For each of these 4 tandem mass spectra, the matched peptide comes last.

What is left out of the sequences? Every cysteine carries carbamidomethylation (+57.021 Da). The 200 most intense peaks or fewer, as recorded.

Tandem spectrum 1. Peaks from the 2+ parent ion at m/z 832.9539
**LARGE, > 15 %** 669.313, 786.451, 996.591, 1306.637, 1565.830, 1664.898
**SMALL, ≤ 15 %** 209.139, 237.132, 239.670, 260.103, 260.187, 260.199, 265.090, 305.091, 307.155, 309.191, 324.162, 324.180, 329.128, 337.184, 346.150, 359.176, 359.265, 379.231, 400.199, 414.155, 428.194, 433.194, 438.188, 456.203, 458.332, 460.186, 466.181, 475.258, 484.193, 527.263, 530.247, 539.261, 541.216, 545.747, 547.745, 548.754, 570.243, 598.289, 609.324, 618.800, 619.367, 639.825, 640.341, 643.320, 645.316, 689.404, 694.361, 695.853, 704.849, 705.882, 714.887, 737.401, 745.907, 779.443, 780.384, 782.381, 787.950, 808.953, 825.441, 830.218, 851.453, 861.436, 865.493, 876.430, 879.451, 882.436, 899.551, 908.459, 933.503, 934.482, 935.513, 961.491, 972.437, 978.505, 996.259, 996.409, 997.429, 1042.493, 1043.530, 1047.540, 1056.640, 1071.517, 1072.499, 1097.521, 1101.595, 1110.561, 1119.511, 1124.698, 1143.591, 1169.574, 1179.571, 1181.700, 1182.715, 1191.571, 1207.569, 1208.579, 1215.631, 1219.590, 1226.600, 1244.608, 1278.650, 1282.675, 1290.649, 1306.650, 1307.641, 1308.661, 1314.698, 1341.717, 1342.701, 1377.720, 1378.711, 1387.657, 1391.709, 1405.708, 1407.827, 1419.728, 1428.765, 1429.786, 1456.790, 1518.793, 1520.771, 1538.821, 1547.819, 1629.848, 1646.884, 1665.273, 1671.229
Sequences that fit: {"VHSCGKPIPACVVLK": "99%"}
Error: +1.8 ppm
Share of listed intensity explained: 75%
Order not fixed by the main ion series: P7-I8
Interpreted peaks: y2 = 260.199 | y3 = 359.265 | y4 = 458.332 | y6 = 689.404 | y7 = 786.451 | y9 = 996.591 | y11 = 1181.700 | y13 = 1428.765 | y13++ = 714.887 | y14 = 1565.830 | b2 = 237.132 | b3 = 324.162 | b4 = 484.193 | b5 = 541.216 | b6 = 669.313 | b8 = 879.451 | b10 = 1047.540 | b11 = 1207.569 | b12 = 1306.637 | b13 = 1405.708 | b14 = 1518.793 | y13-H2O++ = 705.882 | y14-H2O = 1547.819 | b4-H2O = 466.181 | b8-H2O = 861.436 | b12-NH3++ = 645.316 | a2 = 209.139 | a4 = 456.203 | a8 = 851.453 | a11 = 1179.571 | a12 = 1278.650 | a13 = 1377.720 | parent = 1664.898 | internal-SCG = 305.091 | internal-PAC = 329.128 | internal-CVV = 359.176 | internal-PIPA = 379.231 | internal-PACV = 428.194 | internal-PACVV = 527.263 | internal-PIPAC = 539.261 | b11 13C = 1208.579 | b12 13C = 1307.641

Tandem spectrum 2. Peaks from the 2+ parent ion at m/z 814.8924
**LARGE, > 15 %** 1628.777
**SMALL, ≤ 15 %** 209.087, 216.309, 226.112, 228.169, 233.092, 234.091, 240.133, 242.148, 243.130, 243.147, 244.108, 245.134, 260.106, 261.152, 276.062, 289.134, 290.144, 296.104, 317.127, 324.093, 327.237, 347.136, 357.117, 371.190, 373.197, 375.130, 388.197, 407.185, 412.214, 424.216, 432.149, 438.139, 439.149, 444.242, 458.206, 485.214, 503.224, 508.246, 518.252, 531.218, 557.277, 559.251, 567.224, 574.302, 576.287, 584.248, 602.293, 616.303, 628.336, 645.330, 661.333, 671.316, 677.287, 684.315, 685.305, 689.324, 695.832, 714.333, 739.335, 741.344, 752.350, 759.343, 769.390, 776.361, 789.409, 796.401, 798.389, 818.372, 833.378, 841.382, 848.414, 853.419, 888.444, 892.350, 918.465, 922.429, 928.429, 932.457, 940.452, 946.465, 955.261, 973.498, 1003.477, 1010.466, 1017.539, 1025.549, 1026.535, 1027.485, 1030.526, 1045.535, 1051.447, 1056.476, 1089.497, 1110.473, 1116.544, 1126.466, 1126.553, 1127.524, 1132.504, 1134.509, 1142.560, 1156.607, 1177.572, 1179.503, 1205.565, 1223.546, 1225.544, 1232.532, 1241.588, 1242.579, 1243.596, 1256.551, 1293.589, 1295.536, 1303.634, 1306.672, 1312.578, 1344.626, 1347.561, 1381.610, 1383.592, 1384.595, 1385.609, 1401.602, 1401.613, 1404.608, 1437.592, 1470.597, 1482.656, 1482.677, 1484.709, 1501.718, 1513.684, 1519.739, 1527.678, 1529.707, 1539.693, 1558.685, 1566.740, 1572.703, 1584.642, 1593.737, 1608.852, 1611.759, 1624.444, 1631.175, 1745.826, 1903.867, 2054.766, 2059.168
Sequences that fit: {"VKCDVSSGLVCYNK": "99%"}
Error: +0.3 ppm
Share of listed intensity explained: 76%
Order not fixed by the main ion series: none
Interpreted peaks: y2 = 261.152 | y3 = 424.216 | y4 = 584.248 | y6 = 796.401 | y7 = 853.419 | y8 = 940.452 | y9 = 1027.485 | y10 = 1126.553 | y11 = 1241.588 | y12 = 1401.613 | y13 = 1529.707 | b2 = 228.169 | b3 = 388.197 | b4 = 503.224 | b5 = 602.293 | b6 = 689.324 | b7 = 776.361 | b8 = 833.378 | b9 = 946.465 | b10 = 1045.535 | b11 = 1205.565 | b13 = 1482.677 | y3-NH3 = 407.185 | y4-NH3 = 567.224 | y8-H2O = 922.429 | y9-NH3 = 1010.466 | y12-H2O = 1383.592 | y12-NH3 = 1384.595 | b4-H2O = 485.214 | b6-H2O = 671.316 | b7-NH3 = 759.343 | a5 = 574.302 | a6 = 661.333 | a9 = 918.465 | a10 = 1017.539 | a11 = 1177.572 | parent = 1628.777 | internal-CDV = 375.130 | internal-CYN = 438.139 | y12-NH3 13C = 1385.609

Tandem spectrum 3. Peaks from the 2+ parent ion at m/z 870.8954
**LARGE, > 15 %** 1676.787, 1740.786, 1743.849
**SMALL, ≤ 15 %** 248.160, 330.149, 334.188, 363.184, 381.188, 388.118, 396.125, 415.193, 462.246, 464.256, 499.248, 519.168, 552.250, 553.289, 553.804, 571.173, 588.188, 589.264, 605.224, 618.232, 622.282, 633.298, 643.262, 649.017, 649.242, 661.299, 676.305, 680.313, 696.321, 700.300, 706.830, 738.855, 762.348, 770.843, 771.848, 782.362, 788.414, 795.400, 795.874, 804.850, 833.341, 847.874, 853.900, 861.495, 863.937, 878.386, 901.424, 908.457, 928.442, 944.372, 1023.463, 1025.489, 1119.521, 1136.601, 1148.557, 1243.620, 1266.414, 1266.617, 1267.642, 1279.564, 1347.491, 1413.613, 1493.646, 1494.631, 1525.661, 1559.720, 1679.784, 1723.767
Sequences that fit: {"AEQM[+15.9949]ELDKTGCVDTK": "90%"}
Error: +3.2 ppm
Share of listed intensity explained: 32%
Order not fixed by the main ion series: A1-E2, K8-G10, C11-V12, T14-K15
Interpreted peaks: y2 = 248.160 | y3 = 363.184 | y5 = 622.282 | y8 = 908.457 | y9 = 1023.463 | y11++ = 633.298 | y12++ = 706.830 | y13++ = 770.843 | b5 = 605.224 | b7 = 833.341 | b13 = 1493.646 | y6-H2O = 661.299 | y7-H2O = 762.348 | y10-NH3 = 1119.521 | y13-CH4SO++ = 738.855 | b5-NH3 = 588.188 | b6-H2O = 700.300 | parent = 1740.786

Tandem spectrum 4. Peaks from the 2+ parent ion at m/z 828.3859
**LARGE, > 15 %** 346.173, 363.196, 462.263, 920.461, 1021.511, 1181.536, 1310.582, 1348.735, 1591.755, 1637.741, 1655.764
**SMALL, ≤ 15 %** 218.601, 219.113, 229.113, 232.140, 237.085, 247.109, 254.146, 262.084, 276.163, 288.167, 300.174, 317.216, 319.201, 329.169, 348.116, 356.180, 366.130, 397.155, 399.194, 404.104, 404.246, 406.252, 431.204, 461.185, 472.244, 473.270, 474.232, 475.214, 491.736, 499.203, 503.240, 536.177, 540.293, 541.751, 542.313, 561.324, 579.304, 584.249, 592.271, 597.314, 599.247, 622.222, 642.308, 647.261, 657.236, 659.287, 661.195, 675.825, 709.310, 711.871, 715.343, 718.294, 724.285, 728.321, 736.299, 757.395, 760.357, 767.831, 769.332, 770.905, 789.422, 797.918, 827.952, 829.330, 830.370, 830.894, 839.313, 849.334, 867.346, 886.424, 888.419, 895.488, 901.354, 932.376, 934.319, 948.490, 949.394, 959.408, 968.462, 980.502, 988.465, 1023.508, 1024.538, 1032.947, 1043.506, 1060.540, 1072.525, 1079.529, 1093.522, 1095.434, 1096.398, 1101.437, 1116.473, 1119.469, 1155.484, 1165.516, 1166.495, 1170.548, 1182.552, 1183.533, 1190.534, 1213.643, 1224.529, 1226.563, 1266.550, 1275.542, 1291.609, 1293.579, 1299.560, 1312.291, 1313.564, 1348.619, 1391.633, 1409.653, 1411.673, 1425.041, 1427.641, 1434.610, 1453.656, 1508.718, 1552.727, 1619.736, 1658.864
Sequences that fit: {"M[+15.9949]VVECTMNNVVSTR": "99%"}
Error: +5.8 ppm
Share of listed intensity explained: 31%
Order not fixed by the main ion series: T13-R14
Interpreted peaks: y2 = 276.163 | y3 = 363.196 | y4 = 462.263 | y5 = 561.324 | y7 = 789.422 | y8 = 920.461 | y9 = 1021.511 | y10 = 1181.536 | y11 = 1310.582 | y12 = 1409.653 | y13 = 1508.718 | b2 = 247.109 | b3 = 346.173 | b4 = 475.214 | b6 = 736.299 | b7 = 867.346 | b9 = 1095.434 | b11 = 1293.579 | y12-H2O = 1391.633 | b6-H2O = 718.294 | b7-H2O = 849.334 | b11-H2O = 1275.542 | a2 = 219.113

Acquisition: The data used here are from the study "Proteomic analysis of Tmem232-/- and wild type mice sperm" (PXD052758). The biological material was derived from Mus musculus. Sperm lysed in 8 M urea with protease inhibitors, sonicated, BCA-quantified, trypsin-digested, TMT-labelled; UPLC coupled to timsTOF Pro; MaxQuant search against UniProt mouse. Proteolytic enzyme: trypsin. Data were collected on timsTOF Pro. Fragments with a clear isotope pattern were recalculated as singly charged ions.